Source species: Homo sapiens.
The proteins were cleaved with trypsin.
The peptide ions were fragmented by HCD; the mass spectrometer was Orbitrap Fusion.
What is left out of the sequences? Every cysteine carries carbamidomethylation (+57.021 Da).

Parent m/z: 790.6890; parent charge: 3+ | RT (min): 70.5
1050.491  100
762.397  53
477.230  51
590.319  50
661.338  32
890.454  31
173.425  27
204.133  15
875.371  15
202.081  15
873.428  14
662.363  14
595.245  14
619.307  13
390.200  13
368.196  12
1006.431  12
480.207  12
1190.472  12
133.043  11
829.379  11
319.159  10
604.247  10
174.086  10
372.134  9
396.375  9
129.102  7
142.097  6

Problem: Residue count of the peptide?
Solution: 22 residues long.

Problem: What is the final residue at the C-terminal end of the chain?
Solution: Lysine, K.

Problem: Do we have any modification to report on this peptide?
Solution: No, none to report.

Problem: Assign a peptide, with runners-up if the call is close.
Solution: NSSEEKEAMNSICQTALSADGK [0.99]

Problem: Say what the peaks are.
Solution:
129.102 y1-H2O
133.043 immonium C(cam)
174.086 a2
202.081 b2
204.133 y2
319.159 y3
390.200 y4
477.230 y5
590.319 y6
595.245 b11-H2O 2+
604.247 b11 2+
762.397 y8
873.428 y9-NH3
875.371 b8
890.454 y9
1050.491 y10
1190.472 b11-NH3